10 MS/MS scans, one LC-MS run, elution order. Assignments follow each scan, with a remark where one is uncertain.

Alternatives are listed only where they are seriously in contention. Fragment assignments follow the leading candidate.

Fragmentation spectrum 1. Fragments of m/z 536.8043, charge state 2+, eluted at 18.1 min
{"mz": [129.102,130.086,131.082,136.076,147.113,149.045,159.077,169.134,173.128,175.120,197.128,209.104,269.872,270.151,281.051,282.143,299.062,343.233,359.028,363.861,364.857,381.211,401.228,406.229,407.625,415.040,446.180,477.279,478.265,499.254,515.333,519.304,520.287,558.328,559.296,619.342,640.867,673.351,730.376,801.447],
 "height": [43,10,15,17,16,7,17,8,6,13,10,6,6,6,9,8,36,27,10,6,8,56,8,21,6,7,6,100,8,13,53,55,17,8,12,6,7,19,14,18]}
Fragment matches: y1-H2O at 129.102 | y1-NH3 at 130.086 | a2 at 131.082 | y1 at 147.113 | b2 at 159.077 | y3 at 343.233 | y7^2 at 401.228 | y5 at 558.328 | y6 at 673.351 | b7 at 730.376 | y7 at 801.447
Rank 1: SALKDSQPVK
Conf.: very strong
Next best: none
Molecular formula: C46H81N13O16
Mass error: +1.5 ppm
Stretches of unproven order: S1-A2, S6-Q7, P8-V9

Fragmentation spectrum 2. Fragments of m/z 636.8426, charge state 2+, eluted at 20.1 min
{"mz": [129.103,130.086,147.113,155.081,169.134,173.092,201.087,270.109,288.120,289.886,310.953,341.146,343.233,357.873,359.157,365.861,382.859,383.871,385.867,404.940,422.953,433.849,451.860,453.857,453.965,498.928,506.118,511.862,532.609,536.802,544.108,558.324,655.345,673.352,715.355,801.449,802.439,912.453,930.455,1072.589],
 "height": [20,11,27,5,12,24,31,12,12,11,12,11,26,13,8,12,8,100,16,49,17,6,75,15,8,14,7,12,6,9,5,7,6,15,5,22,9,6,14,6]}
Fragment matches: y1-H2O at 129.103 | y1-NH3 at 130.086 | y1 at 147.113 | a2 at 173.092 | b2 at 201.087 | b3-H2O at 270.109 | b3 at 288.120 | b4-H2O at 341.146 | y3 at 343.233 | b4 at 359.157 | y10^2 at 536.802 | y5 at 558.324 | y6-H2O at 655.345 | y6 at 673.352 | b7 at 715.355 | y7 at 801.449 | b9-H2O at 912.453 | b9 at 930.455 | y10 at 1072.589
Rank 1: AESALKDSQPVK
Conf.: very strong
Next best: none
Molecular formula: C54H93N15O20
Mass error: -1.2 ppm
Stretches of unproven order: A1-E2, S8-Q9, P10-V11

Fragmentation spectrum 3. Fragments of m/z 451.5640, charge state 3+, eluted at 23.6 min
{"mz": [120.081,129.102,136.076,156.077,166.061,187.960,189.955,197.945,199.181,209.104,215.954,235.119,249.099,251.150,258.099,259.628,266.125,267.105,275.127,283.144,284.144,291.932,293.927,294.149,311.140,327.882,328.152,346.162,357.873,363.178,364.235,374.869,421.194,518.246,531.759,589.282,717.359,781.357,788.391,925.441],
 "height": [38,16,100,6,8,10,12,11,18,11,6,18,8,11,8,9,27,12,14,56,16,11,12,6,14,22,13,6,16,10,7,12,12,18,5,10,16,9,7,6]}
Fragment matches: immonium F at 120.081 | y1-H2O at 129.102 | a2 at 199.181 | b4^2 at 251.150 | y2 at 294.149 | b3 at 364.235 | y6-CH4SO at 717.359 | y6 at 781.357 | y7-CH4SO at 788.391
Rank 1: IIHHAPEFNM[Oxidation]K
Conf.: weak
Next best: none

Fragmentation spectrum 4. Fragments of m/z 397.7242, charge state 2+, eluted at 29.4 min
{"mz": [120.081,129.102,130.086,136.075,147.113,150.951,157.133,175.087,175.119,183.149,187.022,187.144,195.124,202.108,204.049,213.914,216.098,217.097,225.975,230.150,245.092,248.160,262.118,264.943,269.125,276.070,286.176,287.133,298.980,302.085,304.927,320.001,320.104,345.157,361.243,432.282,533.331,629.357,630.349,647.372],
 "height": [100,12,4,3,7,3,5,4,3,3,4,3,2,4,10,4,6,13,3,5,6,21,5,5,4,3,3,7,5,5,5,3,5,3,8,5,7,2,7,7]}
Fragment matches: immonium F at 120.081 | y1-H2O at 129.102 | y1-NH3 at 130.086 | y1 at 147.113 | int NT at 216.098 | y2-H2O at 230.150 | b2-NH3 at 245.092 | y2 at 248.160 | b2 at 262.118 | int NTA-H2O at 269.125 | int TAI at 286.176 | int NTA at 287.133 | b3-H2O at 345.157 | y3 at 361.243 | y4 at 432.282 | y5 at 533.331 | y6-H2O at 629.357 | y6-NH3 at 630.349 | y6 at 647.372
Rank 1: FNTAITK
Conf.: very strong
Next best: none
Molecular formula: C36H59N9O11
Mass error: +0.6 ppm
Stretches of unproven order: none

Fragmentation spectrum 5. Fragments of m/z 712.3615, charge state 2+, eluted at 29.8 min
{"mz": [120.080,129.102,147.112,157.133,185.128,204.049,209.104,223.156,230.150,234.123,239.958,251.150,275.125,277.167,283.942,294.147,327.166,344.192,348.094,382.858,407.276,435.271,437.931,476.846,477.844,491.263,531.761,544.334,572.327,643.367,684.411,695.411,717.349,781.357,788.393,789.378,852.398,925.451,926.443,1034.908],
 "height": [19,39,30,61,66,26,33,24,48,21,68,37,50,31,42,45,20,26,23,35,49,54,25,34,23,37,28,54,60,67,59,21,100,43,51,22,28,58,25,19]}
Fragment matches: immonium F at 120.080 | y1-H2O at 129.102 | y1 at 147.112 | a2 at 157.133 | b2 at 185.128 | y2-CH4SO at 230.150 | y2 at 294.147 | y3-CH4SO at 344.192 | a4 at 407.276 | b4 at 435.271 | y4-CH4SO at 491.263 | a5 at 544.334 | b5 at 572.327 | b6 at 643.367 | y6 at 781.357 | y7-CH4SO at 788.393 | y7 at 852.398 | y8-CH4SO at 925.451
Rank 1: AIIHHAPEFNM[Oxidation]K
Conf.: very strong
Next best: none
Molecular formula: C64H98N18O17S
Mass error: +0.5 ppm
Stretches of unproven order: A1-I2, I3-H4, P7-N10

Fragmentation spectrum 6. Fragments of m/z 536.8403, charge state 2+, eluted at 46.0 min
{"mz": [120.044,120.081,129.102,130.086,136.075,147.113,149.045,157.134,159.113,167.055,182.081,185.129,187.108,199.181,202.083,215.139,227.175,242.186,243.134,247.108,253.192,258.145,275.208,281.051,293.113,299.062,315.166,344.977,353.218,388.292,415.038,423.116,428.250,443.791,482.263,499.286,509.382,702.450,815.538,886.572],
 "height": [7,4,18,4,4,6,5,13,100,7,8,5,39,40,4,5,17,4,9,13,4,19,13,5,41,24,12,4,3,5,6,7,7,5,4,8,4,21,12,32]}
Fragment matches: y1-H2O at 129.102 | y1-NH3 at 130.086 | y1 at 147.113 | int AL-CO at 157.134 | a2 at 159.113 | int AL at 185.129 | b2 at 187.108 | int LI-CO at 199.181 | int SN at 202.083 | int LI at 227.175 | int IK at 242.186 | b3 at 258.145 | y2 at 275.208 | int LSN at 315.166 | b4-H2O at 353.218 | y3 at 388.292 | int LSNL at 428.250 | y8^2 at 443.791 | y6 at 702.450 | y7 at 815.538 | y8 at 886.572
Rank 1: SVALSNLIKK
Conf.: very strong
Next best: none
Molecular formula: C48H89N13O14
Mass error: +0.8 ppm
Stretches of unproven order: S1-V2, S5-L7

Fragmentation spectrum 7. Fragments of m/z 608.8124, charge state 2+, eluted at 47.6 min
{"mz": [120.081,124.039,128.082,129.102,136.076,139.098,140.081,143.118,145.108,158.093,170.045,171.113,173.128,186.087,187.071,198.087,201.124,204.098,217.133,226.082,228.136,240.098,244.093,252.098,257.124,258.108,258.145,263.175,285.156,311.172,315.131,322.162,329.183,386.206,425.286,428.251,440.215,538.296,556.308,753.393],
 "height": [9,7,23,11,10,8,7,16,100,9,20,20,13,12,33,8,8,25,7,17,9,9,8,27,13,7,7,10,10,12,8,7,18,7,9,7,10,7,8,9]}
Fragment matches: a2 at 143.118 | b2 at 171.113 | y2-H2O at 186.087 | y2-NH3 at 187.071 | y2 at 204.098 | int TGV at 258.145 | int GVQ at 285.156 | b4-H2O at 311.172 | y3-H2O at 315.131 | b4 at 329.183 | int TGVQ at 386.206 | b5 at 428.251 | b6-H2O at 538.296 | b6 at 556.308 | b8-H2O at 753.393
Rank 1: VATGVQQSIENA
Conf.: strong
Next best: none
Molecular formula: C50H85N15O20
Mass error: +0.6 ppm
Stretches of unproven order: V1-A2, T3-G4, Q7-E10, N11-A12

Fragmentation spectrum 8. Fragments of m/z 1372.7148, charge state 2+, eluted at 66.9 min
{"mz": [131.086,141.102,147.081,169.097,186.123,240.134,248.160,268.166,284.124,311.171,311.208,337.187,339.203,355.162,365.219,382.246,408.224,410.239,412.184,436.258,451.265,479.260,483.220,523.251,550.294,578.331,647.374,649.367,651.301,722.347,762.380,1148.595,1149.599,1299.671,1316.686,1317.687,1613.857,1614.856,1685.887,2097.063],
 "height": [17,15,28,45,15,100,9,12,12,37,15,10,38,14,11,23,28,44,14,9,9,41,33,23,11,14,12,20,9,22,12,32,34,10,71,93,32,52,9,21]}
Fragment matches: int APA at 240.134 | y2 at 248.160 | b3 at 268.166 | int PAD at 284.124 | int APAA at 311.171 | a4 at 311.208 | int PAAP at 337.187 | b4 at 339.203 | int PQE at 355.162 | int VPAP at 365.219 | a5 at 382.246 | int PAAPA at 408.224 | b5 at 410.239 | int PADQ at 412.184 | int PAAPAA at 479.260 | int PADQA at 483.220 | int PAPQE at 523.251 | b7 at 578.331 | y6 at 647.374 | b8 at 649.367 | y10 at 1148.595 | y10 iso1 at 1149.599 | y12-NH3 at 1299.671 | y12 at 1316.686 | y12 iso1 at 1317.687 | y15 at 1613.857 | y15 iso1 at 1614.856
Rank 1: VAPAAPAAPADQAPTVPAPQEFNTAITK
Conf.: strong
Next best: none
Molecular formula: C123H194N32O39
Mass error: -1.1 ppm
Stretches of unproven order: V1-P3, P6-A7, P9-A13, P14-V16, P17-A18, P19-F22, N23-I26, T27-K28

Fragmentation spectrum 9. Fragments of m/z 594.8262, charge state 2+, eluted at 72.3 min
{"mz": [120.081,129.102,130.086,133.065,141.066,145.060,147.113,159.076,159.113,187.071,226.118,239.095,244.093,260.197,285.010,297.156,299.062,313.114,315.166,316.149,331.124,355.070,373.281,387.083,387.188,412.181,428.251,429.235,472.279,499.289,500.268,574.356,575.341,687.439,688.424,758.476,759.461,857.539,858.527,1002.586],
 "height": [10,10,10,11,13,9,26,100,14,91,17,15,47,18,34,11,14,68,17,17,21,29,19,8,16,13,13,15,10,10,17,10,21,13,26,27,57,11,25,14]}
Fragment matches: y1-H2O at 129.102 | y1-NH3 at 130.086 | int GS at 145.060 | y1 at 147.113 | a2 at 159.076 | b2 at 187.071 | b3 at 244.093 | y2 at 260.197 | b4-H2O at 313.114 | int AGSV at 315.166 | int LSN[Deamidated] at 316.149 | b4 at 331.124 | y3 at 373.281 | int ALSN[Deamidated] at 387.188 | b5-H2O at 412.181 | int LSN[Deamidated]L at 429.235 | y5 at 575.341 | y6 at 688.424 | y7 at 759.461 | y8 at 858.527 | y10 at 1002.586
Rank 1: DAGSVALSN[Deamidated]LIK
Conf.: strong
Next best: none
Molecular formula: C51H89N13O19
Mass error: -1.6 ppm
Stretches of unproven order: D1-A2, S8-N9

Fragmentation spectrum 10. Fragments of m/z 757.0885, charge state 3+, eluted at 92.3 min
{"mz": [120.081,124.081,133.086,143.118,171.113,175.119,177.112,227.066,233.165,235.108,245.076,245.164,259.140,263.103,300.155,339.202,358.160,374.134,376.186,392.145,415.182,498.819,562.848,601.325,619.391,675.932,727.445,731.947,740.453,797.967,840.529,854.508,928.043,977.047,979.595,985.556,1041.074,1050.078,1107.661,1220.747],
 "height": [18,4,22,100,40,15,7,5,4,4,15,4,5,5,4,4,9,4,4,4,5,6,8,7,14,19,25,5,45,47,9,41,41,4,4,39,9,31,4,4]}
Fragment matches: immonium F at 120.081 | a2 at 143.118 | b2 at 171.113 | y1 at 175.119 | int ED-H2O at 227.066 | int DF-CO at 235.108 | int ED at 245.076 | y2-NH3 at 259.140 | int DF at 263.103 | b3 at 300.155 | int LPQ at 339.202 | int LED at 358.160 | int EDF-H2O at 374.134 | int DFL at 376.186 | int EDF at 392.145 | b4 at 415.182 | y8^2 at 498.819 | y9^2 at 562.848 | y10^2 at 619.391 | y11^2 at 675.932 | y6 at 727.445 | y12-NH3^2 at 731.947 | y12^2 at 740.453 | y13^2 at 797.967 | y7 at 840.529 | y14^2 at 854.508 | y15^2 at 928.043 | y16-NH3^2 at 977.047 | y8-NH3 at 979.595 | y16^2 at 985.556 | y17-H2O^2 at 1041.074 | y17^2 at 1050.078 | y9-NH3 at 1107.661 | y10-NH3 at 1220.747
Rank 1: GLEDFLDELLQRLPQLITR
Conf.: very strong
Next best: none
Molecular formula: C102H169N27O31
Mass error: -1.8 ppm
Stretches of unproven order: G1-L2, P14-T18

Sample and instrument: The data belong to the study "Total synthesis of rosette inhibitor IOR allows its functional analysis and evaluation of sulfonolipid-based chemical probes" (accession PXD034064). Digestion enzyme: trypsin.